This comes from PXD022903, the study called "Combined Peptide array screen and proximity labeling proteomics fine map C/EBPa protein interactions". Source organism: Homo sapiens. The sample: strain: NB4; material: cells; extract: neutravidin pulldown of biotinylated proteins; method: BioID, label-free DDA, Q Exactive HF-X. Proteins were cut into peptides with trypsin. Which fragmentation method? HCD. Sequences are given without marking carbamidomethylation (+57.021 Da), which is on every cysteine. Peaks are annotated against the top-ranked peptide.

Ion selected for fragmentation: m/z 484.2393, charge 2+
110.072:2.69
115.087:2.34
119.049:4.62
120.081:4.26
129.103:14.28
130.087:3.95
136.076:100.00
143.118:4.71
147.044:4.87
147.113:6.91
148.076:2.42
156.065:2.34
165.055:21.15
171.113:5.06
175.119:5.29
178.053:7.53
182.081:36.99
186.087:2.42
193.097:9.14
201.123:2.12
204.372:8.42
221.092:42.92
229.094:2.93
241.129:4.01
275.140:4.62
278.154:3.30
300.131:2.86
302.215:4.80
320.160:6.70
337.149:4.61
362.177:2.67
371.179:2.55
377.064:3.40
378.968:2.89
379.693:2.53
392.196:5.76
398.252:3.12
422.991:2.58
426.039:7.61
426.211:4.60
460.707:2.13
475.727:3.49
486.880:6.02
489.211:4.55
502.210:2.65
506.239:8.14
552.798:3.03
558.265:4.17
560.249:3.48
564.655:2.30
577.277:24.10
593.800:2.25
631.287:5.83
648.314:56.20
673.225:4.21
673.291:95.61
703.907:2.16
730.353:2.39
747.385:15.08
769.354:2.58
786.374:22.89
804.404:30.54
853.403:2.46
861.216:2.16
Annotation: [(129.103, "y1-H2O"), (130.087, "y1-NH3"), (136.076, "imm Y"), (143.118, "VA-CO internal"), (147.113, "y1"), (171.113, "VA internal"), (186.087, "AN internal"), (193.097, "a2"), (221.092, "b2"), (229.094, "NN internal"), (278.154, "y2"), (300.131, "ANN internal"), (320.160, "b3"), (392.196, "y3"), (475.727, "parent-NH3++"), (489.211, "y4-NH3"), (506.239, "y4"), (558.265, "b6-H2O"), (560.249, "y5-NH3"), (577.277, "y5"), (631.287, "y6-NH3"), (648.314, "y6"), (673.291, "b7-NH3"), (730.353, "y7-NH3"), (747.385, "y7"), (804.404, "y8")]
Candidate peptides:
1) YGVAANNMK | 99%
PTMs: none; Elemental formula: C41H66N12O13S; Explained intensity: 69%; Cleavages seen: 8 of 8; Species: Homo sapiens; Measured neutral mass: 966.464 Da